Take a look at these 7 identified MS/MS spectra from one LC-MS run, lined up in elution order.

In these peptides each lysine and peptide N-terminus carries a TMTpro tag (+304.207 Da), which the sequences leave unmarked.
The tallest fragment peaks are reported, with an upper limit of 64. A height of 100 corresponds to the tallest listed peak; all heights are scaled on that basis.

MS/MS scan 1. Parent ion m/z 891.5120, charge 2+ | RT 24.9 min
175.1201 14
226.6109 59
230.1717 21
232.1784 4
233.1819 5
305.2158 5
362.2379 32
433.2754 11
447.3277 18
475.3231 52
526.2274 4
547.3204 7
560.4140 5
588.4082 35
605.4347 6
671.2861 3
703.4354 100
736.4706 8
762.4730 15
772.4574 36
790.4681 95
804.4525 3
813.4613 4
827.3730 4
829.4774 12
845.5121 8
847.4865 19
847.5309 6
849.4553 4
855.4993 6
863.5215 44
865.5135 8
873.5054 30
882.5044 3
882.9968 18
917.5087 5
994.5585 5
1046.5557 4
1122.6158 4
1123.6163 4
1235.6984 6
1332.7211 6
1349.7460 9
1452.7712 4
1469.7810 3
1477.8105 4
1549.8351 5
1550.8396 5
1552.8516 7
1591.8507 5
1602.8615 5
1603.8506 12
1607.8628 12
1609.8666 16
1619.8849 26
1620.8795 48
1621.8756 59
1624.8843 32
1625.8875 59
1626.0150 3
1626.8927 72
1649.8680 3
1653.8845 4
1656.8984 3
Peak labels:
y1	175.1201
intact tag	305.2158
b1	433.2754
b2	547.3204
y3	736.4706
b8^2	804.4525
y4	865.5135
precursor-H2O^2	882.5044
precursor-NH3^2	882.9968
b5	917.5087
y5	994.5585
b6	1046.5557
y6	1122.6158
y6+i	1123.6163
y7	1235.6984
y8-NH3	1332.7211
y8	1349.7460
Candidates, best first:
  QNLQEEKER	90%
Calculated monoisotopic mass: 1780.9929 Da
Backbone bonds with an ion: 7 of 8
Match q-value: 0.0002
From protein: FAS-associated factor 2 (Faf2, Q3TDN2)
Species: Mus musculus
Observed mass: 1781.009 Da

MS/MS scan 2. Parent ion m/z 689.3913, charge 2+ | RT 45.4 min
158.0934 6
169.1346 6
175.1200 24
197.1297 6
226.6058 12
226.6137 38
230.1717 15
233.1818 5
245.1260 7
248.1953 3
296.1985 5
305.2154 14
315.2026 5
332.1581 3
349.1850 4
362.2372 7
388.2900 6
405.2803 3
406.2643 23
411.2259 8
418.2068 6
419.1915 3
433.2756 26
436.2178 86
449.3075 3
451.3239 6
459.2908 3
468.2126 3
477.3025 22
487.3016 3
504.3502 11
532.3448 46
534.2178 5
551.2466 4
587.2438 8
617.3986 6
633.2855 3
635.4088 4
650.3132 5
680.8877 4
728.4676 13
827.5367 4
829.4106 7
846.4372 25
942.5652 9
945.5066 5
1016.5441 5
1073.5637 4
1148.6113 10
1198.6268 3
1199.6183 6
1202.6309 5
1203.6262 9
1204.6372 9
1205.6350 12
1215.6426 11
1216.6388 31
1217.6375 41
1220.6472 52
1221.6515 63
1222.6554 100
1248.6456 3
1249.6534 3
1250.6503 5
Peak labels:
y1-NH3	158.0934
y1	175.1200
y2-NH3	245.1260
int. VPV	296.1985
intact tag	305.2154
y3-NH3	332.1581
y3	349.1850
b1	362.2372
a2	405.2803
int. PVVD	411.2259
y4-H2O	418.2068
y4-NH3	419.1915
b2	433.2756
y4	436.2178
a3	504.3502
b3	532.3448
y5-NH3	534.2178
y5	551.2466
y6-NH3	633.2855
y6	650.3132
b5	728.4676
b6	827.5367
y8-NH3	829.4106
y8	846.4372
b7	942.5652
y9	945.5066
y10	1016.5441
Candidates, best first:
  GAVPVVDSSSR	99%
Calculated monoisotopic mass: 1376.7584 Da
Backbone bonds with an ion: 8 of 10
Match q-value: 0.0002
From protein: Ral GTPase activating protein, alpha subunit 1 (Ralgapa1, A0A2I3BRX9)
Species: Mus musculus
Observed mass: 1376.768 Da

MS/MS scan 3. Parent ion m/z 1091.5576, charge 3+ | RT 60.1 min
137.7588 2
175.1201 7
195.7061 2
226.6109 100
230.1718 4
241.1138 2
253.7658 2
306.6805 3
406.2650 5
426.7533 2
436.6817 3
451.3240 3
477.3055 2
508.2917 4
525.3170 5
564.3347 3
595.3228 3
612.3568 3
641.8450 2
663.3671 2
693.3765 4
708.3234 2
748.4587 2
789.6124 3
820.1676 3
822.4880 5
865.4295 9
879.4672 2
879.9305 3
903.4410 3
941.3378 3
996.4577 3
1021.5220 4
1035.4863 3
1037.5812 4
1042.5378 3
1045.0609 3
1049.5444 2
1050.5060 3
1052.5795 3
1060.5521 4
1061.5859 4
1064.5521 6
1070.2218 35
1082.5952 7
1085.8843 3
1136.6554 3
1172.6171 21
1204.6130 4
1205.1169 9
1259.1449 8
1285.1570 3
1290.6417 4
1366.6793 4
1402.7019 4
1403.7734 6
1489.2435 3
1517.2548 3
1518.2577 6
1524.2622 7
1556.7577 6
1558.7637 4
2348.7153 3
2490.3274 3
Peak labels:
y1	175.1201
y6^2	306.6805
b1	406.2650
b2	477.3055
y5-NH3	508.2917
y5	525.3170
b3	564.3347
y6-NH3	595.3228
y6	612.3568
b4	693.3765
y8	822.4880
b6	865.4295
b19^2	903.4410
y11	1037.5812
b9	1050.5060
precursor-CH4SO^3	1070.2218
precursor-NH3^3	1085.8843
y12	1136.6554
y28-CH4SO^2	1172.6171
y28^2	1204.6130
y28^2+i	1205.1169
y30^2	1290.6417
y15-CH4SO	1403.7734
Candidates, best first:
  TASEGDGGAAGGAGTAGGRPM(ox)SVAGSPLSPGPVR	90%
Calculated monoisotopic mass: 3271.6176 Da
Backbone bonds with an ion: 13 of 33
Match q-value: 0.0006
From protein: Insulin receptor substrate 2 (Irs2, P81122)
Species: Mus musculus
Observed mass: 3271.651 Da

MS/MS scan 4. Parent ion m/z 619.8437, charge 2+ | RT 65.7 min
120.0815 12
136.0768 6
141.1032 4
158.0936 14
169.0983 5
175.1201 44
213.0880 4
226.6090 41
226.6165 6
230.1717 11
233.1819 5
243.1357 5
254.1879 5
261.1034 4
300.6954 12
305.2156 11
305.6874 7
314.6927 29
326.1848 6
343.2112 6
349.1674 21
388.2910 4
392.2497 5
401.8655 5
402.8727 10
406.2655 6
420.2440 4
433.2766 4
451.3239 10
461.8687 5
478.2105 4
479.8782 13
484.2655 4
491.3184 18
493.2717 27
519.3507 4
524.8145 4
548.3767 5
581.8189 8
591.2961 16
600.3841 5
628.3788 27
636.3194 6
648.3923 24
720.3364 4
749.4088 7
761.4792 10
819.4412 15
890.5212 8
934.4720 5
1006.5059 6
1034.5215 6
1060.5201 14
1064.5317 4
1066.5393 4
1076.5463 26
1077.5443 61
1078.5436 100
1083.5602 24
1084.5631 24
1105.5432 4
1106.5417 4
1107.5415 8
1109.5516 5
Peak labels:
imm(F)	120.0815
y1-NH3	158.0936
y1	175.1201
intact tag	305.2156
y3-NH3	326.1848
y3	343.2112
a1	392.2497
b1	420.2440
b3	636.3194
b4	749.4088
y7	819.4412
Candidates, best first:
  DESLFPAR	90%
Calculated monoisotopic mass: 1237.6627 Da
Backbone bonds with an ion: 5 of 7
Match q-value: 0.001
From protein: Inositol 1,4,5-trisphosphate-gated calcium channel ITPR3 (Itpr3, P70227)
Species: Mus musculus
Observed mass: 1237.673 Da

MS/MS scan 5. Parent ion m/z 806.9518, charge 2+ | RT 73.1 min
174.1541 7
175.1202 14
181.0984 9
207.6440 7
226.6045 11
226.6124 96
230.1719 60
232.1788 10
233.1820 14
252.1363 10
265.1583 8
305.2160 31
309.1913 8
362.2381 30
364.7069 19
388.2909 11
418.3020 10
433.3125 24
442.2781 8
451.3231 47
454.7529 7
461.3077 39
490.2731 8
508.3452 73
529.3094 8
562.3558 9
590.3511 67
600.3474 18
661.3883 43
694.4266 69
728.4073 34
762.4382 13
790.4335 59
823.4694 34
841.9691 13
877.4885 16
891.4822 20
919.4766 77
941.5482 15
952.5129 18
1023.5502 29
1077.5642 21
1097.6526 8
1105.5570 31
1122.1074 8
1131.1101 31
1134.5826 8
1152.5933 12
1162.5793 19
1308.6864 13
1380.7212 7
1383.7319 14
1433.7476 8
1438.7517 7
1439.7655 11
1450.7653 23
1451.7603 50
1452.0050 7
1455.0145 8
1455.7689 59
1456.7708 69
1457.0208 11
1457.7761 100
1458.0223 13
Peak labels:
intact tag	305.2160
b1	362.2381
a2	433.3125
y1	451.3231
b2	461.3077
y2	508.3452
a3	562.3558
b3	590.3511
b4	661.3883
y3	694.4266
a5	762.4382
b5	790.4335
y4	823.4694
a6	891.4822
b6	919.4766
y5	952.5129
y6	1023.5502
a7	1077.5642
b7	1105.5570
y7-H2O	1134.5826
y7	1152.5933
b8	1162.5793
Candidates, best first:
  GVEAEEWGK	99%
Calculated monoisotopic mass: 1611.8754 Da
Backbone bonds with an ion: 8 of 8
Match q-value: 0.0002
From protein: Dynamin-1-like protein (Dnm1l, Q8K1M6)
Species: Mus musculus
Observed mass: 1611.889 Da

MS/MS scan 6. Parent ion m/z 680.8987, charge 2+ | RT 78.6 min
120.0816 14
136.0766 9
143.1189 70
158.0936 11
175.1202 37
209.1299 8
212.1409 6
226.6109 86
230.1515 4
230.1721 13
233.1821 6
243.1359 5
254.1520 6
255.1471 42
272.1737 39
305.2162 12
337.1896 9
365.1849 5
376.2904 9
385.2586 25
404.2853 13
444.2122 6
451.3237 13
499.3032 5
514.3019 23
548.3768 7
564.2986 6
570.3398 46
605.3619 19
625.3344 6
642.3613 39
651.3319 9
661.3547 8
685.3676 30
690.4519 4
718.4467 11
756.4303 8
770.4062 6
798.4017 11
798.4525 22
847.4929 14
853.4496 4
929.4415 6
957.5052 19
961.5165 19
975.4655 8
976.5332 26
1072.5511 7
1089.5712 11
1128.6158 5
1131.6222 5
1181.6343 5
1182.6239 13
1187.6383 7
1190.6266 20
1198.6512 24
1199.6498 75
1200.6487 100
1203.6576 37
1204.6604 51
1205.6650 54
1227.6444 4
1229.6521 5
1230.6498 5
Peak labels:
y1-NH3	158.0936
y1	175.1202
y2-NH3	255.1471
y2	272.1737
intact tag	305.2162
a1	376.2904
y3	385.2586
b1	404.2853
int. SNLE	444.2122
y4	514.3019
b3	605.3619
y5-H2O	625.3344
a4	690.4519
b4	718.4467
y6	756.4303
b5	847.4929
y7-NH3	853.4496
y8	957.5052
b6	976.5332
Candidates, best first:
  VSNLEELPR	99%
Calculated monoisotopic mass: 1359.7683 Da
Backbone bonds with an ion: 7 of 8
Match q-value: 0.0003
From protein: Ferroptosis suppressor protein 1 (Aifm2, Q8BUE4)
Species: Mus musculus
Observed mass: 1359.783 Da

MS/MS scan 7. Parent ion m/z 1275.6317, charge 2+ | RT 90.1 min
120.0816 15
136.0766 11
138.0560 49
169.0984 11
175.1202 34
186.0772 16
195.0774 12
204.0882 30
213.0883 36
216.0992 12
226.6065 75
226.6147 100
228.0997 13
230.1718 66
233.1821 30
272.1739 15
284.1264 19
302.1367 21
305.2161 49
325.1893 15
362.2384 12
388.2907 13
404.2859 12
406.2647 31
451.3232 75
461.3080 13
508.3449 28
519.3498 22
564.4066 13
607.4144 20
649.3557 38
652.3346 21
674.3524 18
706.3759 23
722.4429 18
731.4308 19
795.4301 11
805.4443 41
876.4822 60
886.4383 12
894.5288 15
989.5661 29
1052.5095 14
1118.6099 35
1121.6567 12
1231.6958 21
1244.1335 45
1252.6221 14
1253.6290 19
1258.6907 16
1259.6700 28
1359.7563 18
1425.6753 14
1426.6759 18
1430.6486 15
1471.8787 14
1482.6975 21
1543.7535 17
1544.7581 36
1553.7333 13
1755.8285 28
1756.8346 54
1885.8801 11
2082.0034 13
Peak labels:
imm(Y)	136.0766
y1	175.1202
intact tag	305.2161
b1	406.2647
b2	519.3498
y6	674.3524
b4-CH4SO	731.4308
b4	795.4301
y10	1052.5095
y12	1252.6221
y12+i	1253.6290
y14	1543.7535
y16	1755.8285
y16+i	1756.8346
Candidates, best first:
  TLM(ox)EPDQYSLGSYAPVSESR	90%
Calculated monoisotopic mass: 2549.2280 Da
Backbone bonds with an ion: 8 of 19
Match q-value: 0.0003
From protein: Rap guanine nucleotide exchange factor 2 (Rapgef2, Q8CHG7)
Species: Mus musculus
Observed mass: 2549.249 Da
Further peaks fit a co-eluting peptide: MTDSFTEQADQVTADVGK/2 at m/z 1276.16, with y1 451.3232, y2 508.3449, y3 607.4144, b3 652.3346, y4 722.4429, b5 886.4383, y6 894.5288, y8 1121.6567, b10 1430.6486

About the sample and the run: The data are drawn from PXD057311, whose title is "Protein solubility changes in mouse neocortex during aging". Taxon: Mus musculus. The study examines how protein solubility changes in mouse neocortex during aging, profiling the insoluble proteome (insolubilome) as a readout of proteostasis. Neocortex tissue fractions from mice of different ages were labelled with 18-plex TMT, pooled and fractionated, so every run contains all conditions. The sample: run type: fraction series; material: neocortex; fraction: basic pH fraction 54. Digestion: trypsin. Fragmentation was carried out by HCD, with Orbitrap Exploris 480 as the instrument.